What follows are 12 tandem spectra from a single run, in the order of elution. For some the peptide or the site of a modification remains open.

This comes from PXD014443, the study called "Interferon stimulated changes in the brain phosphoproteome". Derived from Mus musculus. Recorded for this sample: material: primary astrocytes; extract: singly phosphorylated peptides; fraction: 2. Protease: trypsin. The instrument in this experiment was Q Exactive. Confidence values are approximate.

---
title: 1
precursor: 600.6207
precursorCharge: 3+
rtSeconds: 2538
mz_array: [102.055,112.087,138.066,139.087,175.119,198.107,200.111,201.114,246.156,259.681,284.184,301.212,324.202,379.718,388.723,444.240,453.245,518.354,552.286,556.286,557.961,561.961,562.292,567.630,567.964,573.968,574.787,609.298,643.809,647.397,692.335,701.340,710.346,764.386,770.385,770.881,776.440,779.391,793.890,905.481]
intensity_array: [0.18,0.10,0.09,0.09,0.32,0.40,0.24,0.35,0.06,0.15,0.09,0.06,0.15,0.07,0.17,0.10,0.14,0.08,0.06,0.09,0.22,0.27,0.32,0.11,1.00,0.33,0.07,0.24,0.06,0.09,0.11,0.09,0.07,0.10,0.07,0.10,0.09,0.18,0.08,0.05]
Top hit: [iTRAQ4plex]-RPSS[Phospho]GGEEEEK[iTRAQ4plex]AR
Match confidence: more likely than not
Could also be: [iTRAQ4plex]-RPS[Phospho]SGGEEEEK[iTRAQ4plex]AR, less likely
Too few site-determining ions to place the modification firmly.
Ion assignments, assuming the first:
175.119	y1
246.156	y2
518.354	y3
259.681	y3(2+)
647.397	y4
324.202	y4(2+)
776.440	y5
388.723	y5(2+)
905.481	y6
453.245	y6(2+)
574.787	y9(2+)
301.212	b1
379.718	y5-18(2+)
444.240	y6-18(2+)
609.298	y10-98(2+)
701.340	y12-98(2+)
764.386	b12-98(2+)
567.964	p-98(3+)
102.055	immonium E
112.087	immonium R-17

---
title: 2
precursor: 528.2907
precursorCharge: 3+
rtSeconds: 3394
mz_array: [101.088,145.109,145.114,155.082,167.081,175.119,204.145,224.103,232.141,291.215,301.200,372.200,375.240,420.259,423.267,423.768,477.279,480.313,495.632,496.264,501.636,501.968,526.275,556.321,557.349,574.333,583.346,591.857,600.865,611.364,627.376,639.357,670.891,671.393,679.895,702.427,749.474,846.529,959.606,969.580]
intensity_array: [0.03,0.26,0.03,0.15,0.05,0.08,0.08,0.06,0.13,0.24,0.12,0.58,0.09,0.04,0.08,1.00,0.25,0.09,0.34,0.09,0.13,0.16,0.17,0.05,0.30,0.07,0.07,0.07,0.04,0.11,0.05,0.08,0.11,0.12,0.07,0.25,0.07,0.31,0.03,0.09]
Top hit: [iTRAQ4plex]-SAS[Phospho]PGLPK[iTRAQ4plex]GEK[iTRAQ4plex]
Match confidence: almost certain
Molecular formula: C58[13C]9H116N16[15N]3O22P | Calculated mass: 1581.8493 Da | Precursor error: +0.6 ppm | Intensity explained: 71%
Ion assignments:
291.215	y1
420.259	y2
477.279	y3
749.474	y4
375.240	y4(2+)
846.529	y5
423.768	y5(2+)
959.606	y6
480.313	y6(2+)
557.349	y8(2+)
232.141	b1
591.857	y9-98(2+)
627.376	y10-98(2+)
372.200	b3-98
526.275	b5-98
639.357	b6-98
204.145	a1
495.632	p-98(3+)
155.082	PG internal
556.321	PK[iTRAQ4plex]GE internal
145.109	tag ion

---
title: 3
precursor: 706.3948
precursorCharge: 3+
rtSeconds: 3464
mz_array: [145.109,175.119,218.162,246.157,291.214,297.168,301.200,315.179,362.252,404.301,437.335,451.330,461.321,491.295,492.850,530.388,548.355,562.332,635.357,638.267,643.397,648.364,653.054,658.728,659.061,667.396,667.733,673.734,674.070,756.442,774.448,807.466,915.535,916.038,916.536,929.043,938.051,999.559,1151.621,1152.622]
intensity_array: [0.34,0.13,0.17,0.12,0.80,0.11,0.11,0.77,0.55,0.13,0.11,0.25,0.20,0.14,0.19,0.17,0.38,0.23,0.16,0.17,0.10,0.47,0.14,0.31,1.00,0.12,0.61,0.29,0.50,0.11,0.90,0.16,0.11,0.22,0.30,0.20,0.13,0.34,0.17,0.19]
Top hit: [iTRAQ4plex]-LK[iTRAQ4plex]VK[iTRAQ4plex]T[Phospho]SEEQAEAK[iTRAQ4plex]
Match confidence: highly likely
Could also be: [iTRAQ4plex]-LK[iTRAQ4plex]VK[iTRAQ4plex]TS[Phospho]EEQAEAK[iTRAQ4plex], less likely
Too few site-determining ions to place the modification firmly.
Molecular formula: C78[13C]12H158N21[15N]4O30P | Calculated mass: 2116.1628 Da | Precursor error: -0.1 ppm | Intensity explained: 30%
Ion assignments, assuming the first:
291.214	y1
362.252	y2
491.295	y3
562.332	y4
530.388	b2
451.330	b4(2+)
492.850	b5-98(2+)
673.734	p-98(3+)
145.109	tag ion
674.070	p-98(3+) M+1

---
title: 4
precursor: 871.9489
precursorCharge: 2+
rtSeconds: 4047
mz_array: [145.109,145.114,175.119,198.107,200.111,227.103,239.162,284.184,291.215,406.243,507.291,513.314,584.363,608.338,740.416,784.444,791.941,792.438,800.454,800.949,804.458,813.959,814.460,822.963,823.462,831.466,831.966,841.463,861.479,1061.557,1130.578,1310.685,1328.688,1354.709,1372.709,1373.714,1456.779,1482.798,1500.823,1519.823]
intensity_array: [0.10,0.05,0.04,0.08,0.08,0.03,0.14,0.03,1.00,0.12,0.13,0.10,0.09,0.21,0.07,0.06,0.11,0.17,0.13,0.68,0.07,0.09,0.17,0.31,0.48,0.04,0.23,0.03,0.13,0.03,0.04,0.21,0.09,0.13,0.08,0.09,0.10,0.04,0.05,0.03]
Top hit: [iTRAQ4plex]-RLTS[Phospho]AEGPVTTDK[iTRAQ4plex]
Match confidence: highly likely
Could also be: [iTRAQ4plex]-RLT[Phospho]SAEGPVTTDK[iTRAQ4plex], less likely
Too few site-determining ions to place the modification firmly.
Molecular formula: C65[13C]6H124N19[15N]2O27P | Calculated mass: 1741.8855 Da | Precursor error: -1.3 ppm | Intensity explained: 50%
Ion assignments, assuming the first:
291.215	y1
406.243	y2
507.291	y3
608.338	y4
804.458	y6
861.479	y7
1061.557	y9
1130.578	y10-98
584.363	b4-98
784.444	b6-98
841.463	b7-98
1354.709	b12-98
822.963	p-98(2+)
145.109	tag ion
823.462	p-98(2+) M+1

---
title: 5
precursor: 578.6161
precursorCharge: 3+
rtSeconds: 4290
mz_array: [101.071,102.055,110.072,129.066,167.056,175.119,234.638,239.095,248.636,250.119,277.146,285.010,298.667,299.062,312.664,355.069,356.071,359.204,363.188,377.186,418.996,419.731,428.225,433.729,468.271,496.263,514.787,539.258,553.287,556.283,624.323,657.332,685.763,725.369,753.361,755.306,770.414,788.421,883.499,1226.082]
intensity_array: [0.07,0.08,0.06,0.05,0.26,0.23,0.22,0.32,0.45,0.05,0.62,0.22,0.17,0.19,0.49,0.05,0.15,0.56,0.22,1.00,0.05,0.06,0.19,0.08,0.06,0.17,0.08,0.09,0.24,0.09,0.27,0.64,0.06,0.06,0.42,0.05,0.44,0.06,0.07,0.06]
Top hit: [iTRAQ4plex]-VDHGAEIITQSPS[Phospho]R
Match confidence: about even
Could also be: [iTRAQ4plex]-VDHGAEIITQS[Phospho]PSR, about even
Too few site-determining ions to place the modification firmly.
Ion assignments, assuming the first:
175.119	y1
755.306	y6
359.204	b2
496.263	b3
248.636	b3(2+)
553.287	b4
277.146	b4(2+)
624.323	b5
312.664	b5(2+)
753.361	b6
377.186	b6(2+)
433.729	b7(2+)
428.225	y4-98
556.283	y5-98
657.332	y6-98
770.414	y7-98
883.499	y8-98
468.271	a3
725.369	a6
129.066	GA internal
101.071	immonium Q
102.055	immonium E
110.072	immonium H

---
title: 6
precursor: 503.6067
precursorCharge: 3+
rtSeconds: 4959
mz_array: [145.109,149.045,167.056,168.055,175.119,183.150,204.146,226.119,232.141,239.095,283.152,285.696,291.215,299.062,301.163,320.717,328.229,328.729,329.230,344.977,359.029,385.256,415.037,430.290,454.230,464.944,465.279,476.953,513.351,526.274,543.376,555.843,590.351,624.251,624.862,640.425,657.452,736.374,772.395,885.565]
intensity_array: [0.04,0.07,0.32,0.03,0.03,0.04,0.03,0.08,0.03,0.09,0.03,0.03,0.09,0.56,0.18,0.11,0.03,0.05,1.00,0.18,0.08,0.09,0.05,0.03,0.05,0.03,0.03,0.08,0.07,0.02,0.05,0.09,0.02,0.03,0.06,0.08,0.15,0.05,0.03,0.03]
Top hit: [iTRAQ4plex]-SS[Phospho]PQLDPLRK[iTRAQ4plex]
Match confidence: almost certain
Molecular formula: C57[13C]6H110N17[15N]2O21P | Calculated mass: 1507.8003 Da | Precursor error: -1.4 ppm | Intensity explained: 51%
Ion assignments:
291.215	y1
657.452	y4
329.230	y4(2+)
885.565	y6
555.843	y8(2+)
232.141	b1
624.251	b4
430.290	y2-17
543.376	y3-17
640.425	y4-17
320.717	y4-17(2+)
590.351	y9-98(2+)
301.163	b2-98
526.274	b4-98
204.146	a1
226.119	PQ internal
454.230	PQLD internal
145.109	tag ion

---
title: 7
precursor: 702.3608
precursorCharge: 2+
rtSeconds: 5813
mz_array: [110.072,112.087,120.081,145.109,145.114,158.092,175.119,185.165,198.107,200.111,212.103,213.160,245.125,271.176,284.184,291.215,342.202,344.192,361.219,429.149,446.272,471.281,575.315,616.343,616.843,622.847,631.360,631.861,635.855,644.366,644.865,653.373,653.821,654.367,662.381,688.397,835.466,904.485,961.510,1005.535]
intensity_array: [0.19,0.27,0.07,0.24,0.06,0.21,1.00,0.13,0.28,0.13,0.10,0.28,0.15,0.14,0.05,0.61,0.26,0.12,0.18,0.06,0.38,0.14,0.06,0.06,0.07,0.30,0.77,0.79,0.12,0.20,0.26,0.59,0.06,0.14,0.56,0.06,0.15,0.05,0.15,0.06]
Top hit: [iTRAQ4plex]-RTS[Phospho]FLEGTLR
Match confidence: highly likely
Molecular formula: C55[13C]3H99N17[15N]O20P | Calculated mass: 1402.7092 Da | Precursor error: -1.5 ppm | Intensity explained: 36%
Ion assignments:
175.119	y1
446.272	y4
575.315	y5
688.397	y6
835.466	y7
158.092	y1-17
271.176	y2-17
904.485	y8-98
1005.535	y9-98
471.281	b3-98
653.373	p-98(2+)
112.087	immonium R-17
120.081	immonium F
145.109	tag ion

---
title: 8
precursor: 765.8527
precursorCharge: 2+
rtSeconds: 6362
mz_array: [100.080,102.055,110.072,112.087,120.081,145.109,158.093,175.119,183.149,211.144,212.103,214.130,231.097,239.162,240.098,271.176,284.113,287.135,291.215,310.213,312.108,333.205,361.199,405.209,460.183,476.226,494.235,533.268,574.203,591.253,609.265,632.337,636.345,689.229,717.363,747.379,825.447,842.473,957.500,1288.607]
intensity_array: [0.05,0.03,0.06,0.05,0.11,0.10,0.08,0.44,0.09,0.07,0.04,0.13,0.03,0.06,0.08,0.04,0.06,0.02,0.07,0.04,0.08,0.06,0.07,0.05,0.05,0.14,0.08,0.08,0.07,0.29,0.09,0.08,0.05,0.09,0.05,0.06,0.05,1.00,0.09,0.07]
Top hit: [iTRAQ4plex]-S[Phospho]FDDPIVQTER
Match confidence: almost certain
Molecular formula: C60[13C]3H100N16[15N]O25P | Calculated mass: 1529.6885 Da | Precursor error: +1.5 ppm | Intensity explained: 75%
Ion assignments:
175.119	y1
405.209	y3
533.268	y4
632.337	y5
842.473	y7
957.500	y8
312.108	b1
574.203	b3
689.229	b4
158.093	y1-17
287.135	y2-17
825.447	y7-17
361.199	b2-98
476.226	b3-98
591.253	b4-98
284.113	a1
183.149	PI-28 internal
211.144	PI internal
231.097	TE internal
310.213	PIV internal
102.055	immonium E
112.087	immonium R-17
120.081	immonium F
145.109	tag ion

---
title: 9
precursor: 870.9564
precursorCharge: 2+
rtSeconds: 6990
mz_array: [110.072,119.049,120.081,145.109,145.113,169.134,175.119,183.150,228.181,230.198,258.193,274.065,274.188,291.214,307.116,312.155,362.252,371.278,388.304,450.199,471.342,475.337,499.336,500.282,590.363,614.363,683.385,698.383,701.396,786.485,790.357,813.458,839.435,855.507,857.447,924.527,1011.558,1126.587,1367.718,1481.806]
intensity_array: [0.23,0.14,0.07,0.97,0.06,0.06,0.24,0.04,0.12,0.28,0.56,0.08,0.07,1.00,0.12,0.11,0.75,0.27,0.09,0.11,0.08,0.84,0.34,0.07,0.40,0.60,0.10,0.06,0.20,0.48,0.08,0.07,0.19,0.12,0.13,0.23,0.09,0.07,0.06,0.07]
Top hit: [iTRAQ4plex]-LLQDSSS[Phospho]PVDLAK[iTRAQ4plex]
Match confidence: highly likely
Molecular formula: C67[13C]6H126N17[15N]2O27P | Calculated mass: 1739.8950 Da | Precursor error: +1.9 ppm | Intensity explained: 76%
Ion assignments:
291.214	y1
362.252	y2
475.337	y3
590.363	y4
786.485	y6
258.193	b1
371.278	b2
499.336	b3
614.363	b4
701.396	b5
274.188	y1-17
855.507	y7-98
683.385	b5-18
857.447	b7-98
230.198	a1
471.342	a3
312.155	PVD internal
145.109	tag ion

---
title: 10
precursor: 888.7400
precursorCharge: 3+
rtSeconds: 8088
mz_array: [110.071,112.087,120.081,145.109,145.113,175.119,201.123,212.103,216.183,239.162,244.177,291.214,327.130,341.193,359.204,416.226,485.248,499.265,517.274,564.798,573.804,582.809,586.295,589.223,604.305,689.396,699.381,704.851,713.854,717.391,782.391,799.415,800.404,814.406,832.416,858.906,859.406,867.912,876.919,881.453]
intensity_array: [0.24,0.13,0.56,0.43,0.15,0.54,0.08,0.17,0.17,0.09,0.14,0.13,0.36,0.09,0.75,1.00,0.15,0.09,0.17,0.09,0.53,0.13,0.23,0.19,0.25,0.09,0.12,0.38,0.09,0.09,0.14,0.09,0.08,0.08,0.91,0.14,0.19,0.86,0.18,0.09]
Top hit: [iTRAQ4plex]-VGDTSLDPNDFDFTVTGRGS[Phospho]PSR
Match confidence: highly likely
Molecular formula: C107[13C]3H171N31[15N]O43P | Calculated mass: 2663.1986 Da | Precursor error: -0.2 ppm | Intensity explained: 83%
Ion assignments:
175.119	y1
359.204	y3
244.177	b1
416.226	b3
517.274	b4
604.305	b5
717.391	b6
832.416	b7
341.193	y3-18
485.248	y5-98
799.415	y8-98
573.804	y11-98(2+)
704.851	y13-98(2+)
867.912	y16-98(2+)
499.265	b4-18
586.295	b5-18
699.381	b6-18
814.406	b7-18
216.183	a1
689.396	a6
201.123	SL internal
212.103	PN internal
327.130	DPN internal
589.223	PNDFD internal
112.087	immonium R-17
120.081	immonium F
145.109	tag ion

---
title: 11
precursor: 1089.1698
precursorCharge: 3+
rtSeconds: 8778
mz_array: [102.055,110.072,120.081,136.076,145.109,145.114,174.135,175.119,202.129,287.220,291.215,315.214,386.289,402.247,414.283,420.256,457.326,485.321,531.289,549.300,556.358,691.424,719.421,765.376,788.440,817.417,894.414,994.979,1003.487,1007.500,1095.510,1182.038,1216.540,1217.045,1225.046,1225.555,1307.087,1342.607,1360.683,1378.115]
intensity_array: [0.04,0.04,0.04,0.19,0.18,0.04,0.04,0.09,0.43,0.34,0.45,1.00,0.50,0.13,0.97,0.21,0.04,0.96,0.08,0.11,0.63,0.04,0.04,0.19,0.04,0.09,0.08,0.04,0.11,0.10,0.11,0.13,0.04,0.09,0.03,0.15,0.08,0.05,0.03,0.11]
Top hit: [iTRAQ4plex]-GLVAAYSGDS[Phospho]DNEEELVERLESEEEK[iTRAQ4plex]
Match confidence: more likely than not
Could also be: [iTRAQ4plex]-GLVAAYS[Phospho]GDSDNEEELVERLESEEEK[iTRAQ4plex], less likely
Too few site-determining ions to place the modification firmly.
Ion assignments, assuming the first:
291.215	y1
420.256	y2
549.300	y3
765.376	y5
894.414	y6
1007.500	y7
817.417	y12(2+)
1003.487	y15(2+)
202.129	b1
315.214	b2
414.283	b3
485.321	b4
556.358	b5
719.421	b6
402.247	y2-18
531.289	y3-18
994.979	y15-17(2+)
1095.510	y17-98(2+)
1225.046	y20-98(2+)
788.440	b7-18
174.135	a1
287.220	a2
386.289	a3
457.326	a4
691.424	a6
102.055	immonium E
136.076	immonium Y
145.109	tag ion

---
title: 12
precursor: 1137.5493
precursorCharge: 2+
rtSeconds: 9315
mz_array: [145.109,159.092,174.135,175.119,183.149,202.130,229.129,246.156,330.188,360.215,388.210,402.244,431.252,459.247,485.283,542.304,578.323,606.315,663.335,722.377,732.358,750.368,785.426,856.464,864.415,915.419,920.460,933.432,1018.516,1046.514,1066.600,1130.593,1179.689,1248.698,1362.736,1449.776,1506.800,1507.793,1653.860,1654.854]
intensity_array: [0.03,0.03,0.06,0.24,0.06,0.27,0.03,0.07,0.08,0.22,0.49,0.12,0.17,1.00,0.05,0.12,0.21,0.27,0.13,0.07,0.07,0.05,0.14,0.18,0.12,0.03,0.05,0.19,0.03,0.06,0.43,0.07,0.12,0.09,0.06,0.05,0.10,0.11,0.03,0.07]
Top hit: [iTRAQ4plex]-GWAFGSNS[Phospho]LPIAGSVGM[Oxidation]GVAR
Match confidence: almost certain
Molecular formula: C94[13C]3H153N27[15N]O31PS | Calculated mass: 2273.0786 Da | Precursor error: +2.4 ppm | Intensity explained: 88%
Ion assignments:
175.119	y1
246.156	y2
402.244	y4
920.460	y10
1130.593	y12
202.130	b1
388.210	b2
459.247	b3
606.315	b4
663.335	b5
750.368	b6
864.415	b7
229.129	y2-17
485.283	y5-64
542.304	y6-64
785.426	y9-64
856.464	y10-64
1066.600	y12-64
1179.689	y13-64
732.358	b6-18
933.432	b8-98
1046.514	b9-98
174.135	a1
360.215	a2
431.252	a3
578.323	a4
722.377	a6
159.092	immonium W
145.109	tag ion